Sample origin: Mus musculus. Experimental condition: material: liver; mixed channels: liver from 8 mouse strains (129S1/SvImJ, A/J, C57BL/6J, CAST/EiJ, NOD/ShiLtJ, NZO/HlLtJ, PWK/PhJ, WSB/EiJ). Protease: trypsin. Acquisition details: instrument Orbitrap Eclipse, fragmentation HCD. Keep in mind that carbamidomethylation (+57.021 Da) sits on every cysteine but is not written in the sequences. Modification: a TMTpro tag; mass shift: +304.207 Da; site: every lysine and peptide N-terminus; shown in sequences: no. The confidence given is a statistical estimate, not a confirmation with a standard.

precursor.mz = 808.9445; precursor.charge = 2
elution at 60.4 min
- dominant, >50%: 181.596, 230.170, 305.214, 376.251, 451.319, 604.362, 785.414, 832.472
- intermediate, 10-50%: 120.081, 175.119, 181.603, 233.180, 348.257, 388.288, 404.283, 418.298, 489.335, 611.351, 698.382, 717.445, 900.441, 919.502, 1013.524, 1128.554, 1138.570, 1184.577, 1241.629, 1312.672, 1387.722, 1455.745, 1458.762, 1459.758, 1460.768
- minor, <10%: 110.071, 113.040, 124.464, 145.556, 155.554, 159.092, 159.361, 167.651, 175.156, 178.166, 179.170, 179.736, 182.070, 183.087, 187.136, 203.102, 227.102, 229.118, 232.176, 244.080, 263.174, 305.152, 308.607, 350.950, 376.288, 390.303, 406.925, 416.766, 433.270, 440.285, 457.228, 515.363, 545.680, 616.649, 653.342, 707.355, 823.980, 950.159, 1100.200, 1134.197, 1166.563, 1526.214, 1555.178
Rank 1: ALDLDSSCK
Match probability: 99%
Not ruled out: none in contention
Formula: C56[13C]14H119N13[15N]4O23S | Share of listed intensity explained: 51% | Backbone bonds with an ion: 8 of 8 | Source protein: Stress-induced-phosphoprotein 1 (Stip1, Q60864) | Precursor neutral mass: 1615.874 Da
Assigned peaks: 376.251: b1 | 604.362: b3 | 305.214: whole tag | 832.472: b5 | 451.319: y1 | 785.414: y4 | 489.335: b2 | 1013.524: y6 | 348.257: a1 | 698.382: y3 | 611.351: y2 | 900.441: y5 | 1241.629: y8 | 1128.554: y7 | 717.445: b4 | 919.502: b6 | 1138.570: a8 | 1166.563: b8 | 229.118: internal LD | 457.228: internal LDLD